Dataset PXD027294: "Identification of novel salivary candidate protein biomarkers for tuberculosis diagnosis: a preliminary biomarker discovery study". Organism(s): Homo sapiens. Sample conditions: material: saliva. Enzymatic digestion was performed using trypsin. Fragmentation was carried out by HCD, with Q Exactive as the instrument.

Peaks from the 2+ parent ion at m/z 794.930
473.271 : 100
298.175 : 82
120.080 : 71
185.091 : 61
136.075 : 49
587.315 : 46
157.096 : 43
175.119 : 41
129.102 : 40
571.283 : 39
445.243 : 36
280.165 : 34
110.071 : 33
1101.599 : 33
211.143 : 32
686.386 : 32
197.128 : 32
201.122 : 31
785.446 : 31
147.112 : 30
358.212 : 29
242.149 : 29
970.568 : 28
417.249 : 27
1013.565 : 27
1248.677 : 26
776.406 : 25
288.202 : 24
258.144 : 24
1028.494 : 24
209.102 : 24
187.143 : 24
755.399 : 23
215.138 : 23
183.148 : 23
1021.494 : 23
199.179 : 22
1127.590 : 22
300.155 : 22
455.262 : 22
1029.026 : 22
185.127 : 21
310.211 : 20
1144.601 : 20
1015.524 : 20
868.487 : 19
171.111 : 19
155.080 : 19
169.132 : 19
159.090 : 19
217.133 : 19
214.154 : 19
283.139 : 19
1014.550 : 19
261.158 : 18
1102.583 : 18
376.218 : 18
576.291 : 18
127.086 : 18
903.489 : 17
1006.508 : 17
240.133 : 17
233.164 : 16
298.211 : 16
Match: SPLFMGK[+43.0058]VVNPTQK 0.90
Mods: carbamylation on K7 | Monoisotopic mass: 1587.8443 Da | Bonds covered: 10 of 13 | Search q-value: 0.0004 | Protein match: Alpha-1-antitrypsin (SERPINA1, P01009) | Residues: 405-418 | Precursor neutral mass: 1587.845 Da | Order taken from the database: S1-P2, G6-K7, T12-Q13
Peak labels: imm(F) at 120.08; y1-H2O at 129.10; y1 at 147.11; a2 at 157.10; PL-CO internal at 183.15; b2 at 185.09; PL internal at 211.14; LF-CO internal at 233.16; y2-NH3 at 258.14; LF internal at 261.16; b3-H2O at 280.17; b3 at 298.18; y3-H2O at 358.21; y3 at 376.22; a4 at 417.25; b4 at 445.24; y4-H2O at 455.26; y4 at 473.27; b5 at 576.29; y5 at 587.32; y6 at 686.39; y7 at 785.45; b8 at 903.49; y9 at 1013.57; y10-NH3 at 1127.59; y10 at 1144.60